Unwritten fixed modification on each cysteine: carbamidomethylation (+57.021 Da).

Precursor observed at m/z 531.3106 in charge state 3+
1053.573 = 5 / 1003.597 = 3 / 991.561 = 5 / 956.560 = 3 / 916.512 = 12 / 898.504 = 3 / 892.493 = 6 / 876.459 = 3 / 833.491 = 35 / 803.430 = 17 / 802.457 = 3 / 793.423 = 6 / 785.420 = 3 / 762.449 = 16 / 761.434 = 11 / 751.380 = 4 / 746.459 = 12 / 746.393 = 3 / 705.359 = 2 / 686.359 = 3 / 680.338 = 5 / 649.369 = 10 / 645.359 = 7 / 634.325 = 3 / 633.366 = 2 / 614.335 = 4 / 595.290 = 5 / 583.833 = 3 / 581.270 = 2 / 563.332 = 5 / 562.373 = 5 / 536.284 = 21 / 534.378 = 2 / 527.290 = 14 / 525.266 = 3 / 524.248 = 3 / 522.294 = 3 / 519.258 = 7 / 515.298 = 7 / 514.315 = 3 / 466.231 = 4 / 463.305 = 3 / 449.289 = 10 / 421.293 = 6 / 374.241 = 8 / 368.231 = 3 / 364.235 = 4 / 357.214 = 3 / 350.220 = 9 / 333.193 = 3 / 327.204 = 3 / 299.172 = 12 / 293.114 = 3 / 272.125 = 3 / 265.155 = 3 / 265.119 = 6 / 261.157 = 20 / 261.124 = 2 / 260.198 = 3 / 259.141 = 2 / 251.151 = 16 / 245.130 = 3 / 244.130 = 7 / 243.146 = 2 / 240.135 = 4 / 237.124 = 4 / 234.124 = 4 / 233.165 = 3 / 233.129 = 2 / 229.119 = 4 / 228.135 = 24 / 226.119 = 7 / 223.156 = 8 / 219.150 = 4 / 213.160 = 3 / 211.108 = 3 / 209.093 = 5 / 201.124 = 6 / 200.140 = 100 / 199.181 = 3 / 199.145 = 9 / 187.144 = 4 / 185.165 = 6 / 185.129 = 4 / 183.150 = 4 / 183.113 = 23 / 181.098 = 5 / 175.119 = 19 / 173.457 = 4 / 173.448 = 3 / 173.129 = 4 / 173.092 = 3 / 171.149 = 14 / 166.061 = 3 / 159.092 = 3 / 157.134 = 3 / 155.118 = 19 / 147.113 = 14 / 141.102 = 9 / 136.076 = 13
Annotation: 147.113 is y1 +K, 261.157 is y2 +N, 374.241 is y3 +I, 645.359 is y6 +N[Deamidated]GV, 803.430 is y8 +GT, 916.512 is y9 +L, 1053.573 is y10 +H, 527.290 is y10^2+, 583.833 is y11^2+ +I, 633.366 is y12^2+ +V, 228.135 is b2 +NI, 327.204 is b3 +V, 243.146 is y2-18, 244.130 is y2-17, 357.214 is y3-17, 785.420 is y8-18, 898.504 is y9-18, 211.108 is b2-17, 200.140 is a2, 272.125 is internal N[Deamidated]GV, 350.220 is internal VIH, 364.235 is internal IHL, 449.289 is internal VVIH, 463.305 is internal VIHL
Top hit: NIVVIHLGTN[Deamidated]GVINK - fairly confident
PTMs: deamidation on N10
Monoisotopic mass: 1590.9093 Da
Intensity explained: 37%
Bond coverage: 10 of 14
Source protein: Acyltransferase (HMPREF0397_1841, D5RF56)
Location: 503-517
Organism: Fusobacterium nucleatum
Precursor neutral mass: 1590.910 Da

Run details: Organism of origin: Fusobacterium nucleatum subsp. nucleatum ATCC 23726. Recorded for this sample: strain: ATCC 23726; material: cells; genome: NZ_CP028109.1. Digest: trypsin. Mass spectrometer Orbitrap Fusion, fragmentation HCD.